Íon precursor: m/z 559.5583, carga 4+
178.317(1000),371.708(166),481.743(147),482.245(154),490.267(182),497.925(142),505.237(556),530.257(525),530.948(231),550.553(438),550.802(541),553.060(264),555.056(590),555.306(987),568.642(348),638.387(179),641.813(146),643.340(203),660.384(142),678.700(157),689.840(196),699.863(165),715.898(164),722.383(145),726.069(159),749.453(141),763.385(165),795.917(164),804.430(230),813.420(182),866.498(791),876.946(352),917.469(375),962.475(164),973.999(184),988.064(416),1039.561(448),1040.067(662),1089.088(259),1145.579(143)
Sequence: EDSRLPTTDLTQIHQLVIR - favoured / EDSRLPTTDLTQIHQIVIR - outside chance
Neutral mass: 2234.204 Da
Fragment assignments under the best match: {"555.306": "p-NH3⁴⁺", "866.498": "z15²⁺", "1040.067": "c18²⁺ isotope", "555.056": "p-H2O⁴⁺", "505.237": "c4", "1039.561": "c18²⁺", "988.064": "z17²⁺", "917.469": "c8", "876.946": "c15²⁺", "1145.579": "c10", "660.384": "z11²⁺", "749.453": "z6"}

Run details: The study asks whether a non-polymerizing form of uromodulin that keeps the external hydrophobic patch (THP+EHP) exists in urine and serum. Uromodulin was immunoprecipitated from human urine (after removing polymerizing THP) or from serum and digested with trypsin or chymotrypsin to map its C terminus by LC-MS/MS with different fragmentation modes. The sample: organism: Homo sapiens; method: Orbitrap Fusion Lumos, trypsin digest, EThcD. Cleavage enzyme: trypsin. Ion dissociation was performed by EThcD.